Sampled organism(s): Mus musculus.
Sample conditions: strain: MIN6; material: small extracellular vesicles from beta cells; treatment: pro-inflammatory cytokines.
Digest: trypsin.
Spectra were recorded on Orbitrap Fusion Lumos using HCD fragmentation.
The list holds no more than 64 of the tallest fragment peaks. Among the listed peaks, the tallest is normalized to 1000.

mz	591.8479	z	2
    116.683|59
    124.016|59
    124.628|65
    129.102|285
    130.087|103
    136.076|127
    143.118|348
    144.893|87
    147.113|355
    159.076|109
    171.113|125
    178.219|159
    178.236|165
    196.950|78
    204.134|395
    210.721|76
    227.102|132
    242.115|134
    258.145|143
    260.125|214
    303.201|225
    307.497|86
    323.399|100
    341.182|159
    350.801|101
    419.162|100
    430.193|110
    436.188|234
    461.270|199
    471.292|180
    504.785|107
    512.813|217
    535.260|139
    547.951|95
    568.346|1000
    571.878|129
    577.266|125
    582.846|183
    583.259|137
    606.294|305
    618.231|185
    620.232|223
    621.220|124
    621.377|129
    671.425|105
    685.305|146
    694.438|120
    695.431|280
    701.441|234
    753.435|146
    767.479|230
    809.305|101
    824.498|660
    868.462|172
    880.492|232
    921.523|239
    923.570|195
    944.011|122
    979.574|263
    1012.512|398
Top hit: SATVGPKAPAVGK
Est. probability: 99%
Theoretical neutral mass: 1181.6768 Da
Error: +3.7 ppm
Explained intensity: 37%
Bonds covered: 8 of 12
Protein match: Histone H2AX (H2ax, P27661)
Protein positions: 122-134
Species: Mus musculus
Precursor neutral mass: 1181.681 Da
Specificity: one end was not made by the enzyme
Annotated peaks: 824.498 [y9+] | 204.134 [y2+] | 147.113 [y1+] | 129.102 [y1-H2O+] | 979.574 [b11+] | 880.492 [b10+] | 767.479 [y8+] | 303.201 [y3+] | 512.813 [y11++] | 260.125 [b3+] | 923.570 [y10+] | 582.846 [p-H2O++] | 471.292 [y5+] | 341.182 [b4-H2O+] | 258.145 [internal TVG] | 242.115 [b3-H2O+] | 159.076 [b2+] | 130.087 [y1-NH3+]